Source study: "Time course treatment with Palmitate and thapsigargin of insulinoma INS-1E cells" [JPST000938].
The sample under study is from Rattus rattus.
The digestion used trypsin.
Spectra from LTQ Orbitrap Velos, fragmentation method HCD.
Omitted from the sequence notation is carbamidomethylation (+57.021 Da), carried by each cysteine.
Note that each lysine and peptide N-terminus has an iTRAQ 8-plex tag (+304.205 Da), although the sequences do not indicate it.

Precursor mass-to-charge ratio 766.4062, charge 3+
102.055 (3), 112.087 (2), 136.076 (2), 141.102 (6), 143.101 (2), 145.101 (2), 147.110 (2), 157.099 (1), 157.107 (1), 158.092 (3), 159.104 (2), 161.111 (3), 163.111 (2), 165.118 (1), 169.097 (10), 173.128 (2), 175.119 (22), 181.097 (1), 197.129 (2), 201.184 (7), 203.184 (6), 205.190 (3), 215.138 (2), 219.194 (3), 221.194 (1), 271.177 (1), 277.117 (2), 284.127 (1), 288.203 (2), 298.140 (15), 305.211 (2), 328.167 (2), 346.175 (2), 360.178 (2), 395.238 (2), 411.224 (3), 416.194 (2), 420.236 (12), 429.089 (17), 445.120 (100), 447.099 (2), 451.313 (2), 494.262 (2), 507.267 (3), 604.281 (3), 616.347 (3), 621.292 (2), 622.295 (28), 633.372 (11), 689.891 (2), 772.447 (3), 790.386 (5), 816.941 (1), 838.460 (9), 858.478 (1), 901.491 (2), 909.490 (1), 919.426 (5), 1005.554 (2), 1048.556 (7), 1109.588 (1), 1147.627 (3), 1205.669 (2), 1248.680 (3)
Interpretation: DSDPAELTVFERPTFLR, 99%
Calculated monoisotopic mass: 2296.2006 Da; Error: -1.7 ppm; Bond coverage: 9 of 16; Measured neutral mass: 2296.197 Da; Residues whose order the peaks leave open: P4-A5, L7-E11, P13-F15
Annotation: 175.119 y1, 288.203 y2, 633.372 y5, 395.238 y6²⁺, 689.891 y11²⁺, 838.460 y14²⁺, 420.236 b1, 507.267 b2, 622.295 b3, 790.386 b5, 919.426 b6, 157.107 y1-H2O, 158.092 y1-NH3, 271.177 y2-NH3, 616.347 y5-NH3, 772.447 y6-NH3, 901.491 y7-NH3, 1048.556 y8-NH3, 1147.627 y9-NH3, 1248.680 y10-NH3, 604.281 b3-H2O, 284.127 internal DPA, 298.140 internal PAE, 328.167 internal PTF-H2O, 346.175 internal PTF, 411.224 internal PAEL, 102.055 imm. E, 112.087 imm. R-NH3, 305.211 intact tag